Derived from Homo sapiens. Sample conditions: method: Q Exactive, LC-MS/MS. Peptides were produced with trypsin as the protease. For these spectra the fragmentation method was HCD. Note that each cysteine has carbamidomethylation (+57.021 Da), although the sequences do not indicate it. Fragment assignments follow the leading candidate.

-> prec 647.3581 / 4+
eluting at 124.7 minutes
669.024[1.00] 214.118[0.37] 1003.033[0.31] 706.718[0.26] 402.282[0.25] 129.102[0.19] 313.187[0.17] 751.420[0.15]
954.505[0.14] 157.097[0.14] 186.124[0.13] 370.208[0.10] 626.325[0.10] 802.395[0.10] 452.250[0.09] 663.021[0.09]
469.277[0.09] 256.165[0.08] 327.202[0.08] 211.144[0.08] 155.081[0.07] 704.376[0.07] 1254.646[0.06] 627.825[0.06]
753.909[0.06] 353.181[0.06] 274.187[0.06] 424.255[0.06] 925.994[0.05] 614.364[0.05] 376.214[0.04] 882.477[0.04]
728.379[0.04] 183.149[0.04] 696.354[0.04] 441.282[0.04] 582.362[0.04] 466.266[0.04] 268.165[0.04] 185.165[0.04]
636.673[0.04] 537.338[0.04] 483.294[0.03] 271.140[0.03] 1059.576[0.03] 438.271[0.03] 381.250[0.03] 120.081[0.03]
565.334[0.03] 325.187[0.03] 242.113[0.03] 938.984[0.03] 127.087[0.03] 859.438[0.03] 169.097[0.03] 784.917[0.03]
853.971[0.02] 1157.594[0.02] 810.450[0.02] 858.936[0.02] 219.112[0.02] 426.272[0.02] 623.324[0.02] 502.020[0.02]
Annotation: {"internal-PG-CO": 127.087, "a2": 129.102, "internal-PG": 155.081, "b2": 157.097, "internal-LP-CO": 183.149, "internal-VN-CO": 186.124, "internal-LP": 211.144, "internal-VN": 214.118, "internal-PGS": 242.113, "b3": 256.165, "internal-LPG": 268.165, "internal-VVN": 313.187, "internal-NVL": 327.202, "b4-NH3": 353.181, "b4": 370.208, "y6^2": 376.214, "y3": 402.282, "internal-NVLP": 424.255, "internal-VNVL": 426.272, "a5": 441.282, "b5-NH3": 452.250, "b5": 469.277, "b6-NH3": 565.334, "b6": 582.362, "y5": 614.364, "y18^3": 636.673, "y19^3": 669.024, "y12^2": 704.376, "y20^3": 706.718, "y6": 751.420, "y13^2": 753.909, "y14^2": 810.450, "y15^2": 853.971, "y16^2": 882.477, "y17^2": 925.994, "y18^2": 954.505, "y19^2": 1003.033, "y20^2": 1059.576}
Rank 1: GVVNVLPGSGSLVGQRLSDHPDVRK
Est. probability: 99%
Next best: -
Modifications: none
Theoretical neutral mass: 2585.4038 Da
Mass error: -0.2 ppm
Matched intensity: 81%
Protein match: Cytosolic 10-formyltetrahydrofolate dehydrogenase (ALDH1L1, O75891)